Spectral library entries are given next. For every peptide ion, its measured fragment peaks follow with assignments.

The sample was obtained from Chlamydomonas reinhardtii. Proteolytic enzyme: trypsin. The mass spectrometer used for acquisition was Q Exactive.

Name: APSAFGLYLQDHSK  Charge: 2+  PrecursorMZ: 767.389
110.071	26% "imm(H)"
120.081	24% "imm(F)"
123.989	5%
129.102	11% "y1-H2O"
131.081	4% "internal SA-CO"
139.086	5%
141.102	95% "a2"
147.113	7% "y1"
157.097	10% "internal PS-CO"
157.134	5%
159.077	8% "internal SA"
167.081	17% "internal PS-H2O"
169.097	66% "b2"
178.053	30%
183.150	6%
185.092	30% "internal PS"
187.072	5%
191.119	4% "internal AF-CO"
200.104	6%
202.117	4%
205.097	6% "internal FG"
210.025	79%
212.021	9%
219.113	5% "internal AF"
220.109	6%
225.099	13% "internal HS"
228.135	5% "a3"
233.096	5%
234.145	26% "y2"
238.119	71% "b3-H2O"
243.080	5%
253.094	7% "internal DH"
255.017	5%
256.129	94% "b3"
261.090	12%
273.156	5%
276.134	7% "internal AFG"
281.161	15%
286.122	6%
291.147	5%
299.170	24% "a4"
309.155	49% "b4-H2O"
314.116	12%
318.182	7% "internal FGL"
327.167	59% "b4"
332.127	19%
334.129	5%
334.176	5% "internal GLY"
339.488	4%
345.155	6%
353.194	14% "y3-H2O"
358.132	4%
371.204	58% "y3"
375.204	20%
403.198	14% "internal PSAF"
429.211	8%
446.241	48% "a5"
456.221	8% "b5-H2O"
468.221	9% "y4-H2O"
474.235	16% "b5"
486.231	30% "y4"
503.264	5% "a6"
513.250	5% "b6-H2O"
531.257	8% "b6"
545.306	7%
573.303	11% "internal PSAFGL"
596.277	6% "y5-H2O"
597.261	9% "y5-NH3"
599.326	5%
614.289	25% "y5"
616.349	14% "a7"
626.331	5% "b7-H2O"
644.342	10% "b7"
657.300	5%
709.355	5%
727.376	51% "y6"
731.868	12% "y13^2+"
744.325	5%
827.402	5%
872.423	10% "y7-H2O"
878.483	5%
890.437	67% "y7"
914.437	9%
1003.520	20% "y8"
1042.532	14% "y9-H2O"
1043.512	6% "y9-NH3"
1060.544	100% "y9"
1061.533	18%
1079.518	4%
1086.604	10%
1087.624	22%
1132.531	5%
1163.564	6% "b11"
1189.589	8%
1207.365	6%
1207.614	59% "y10"
1278.642	15% "y11"
1365.685	36% "y12"
1366.668	14%
1514.294	4%
Probability: 0.99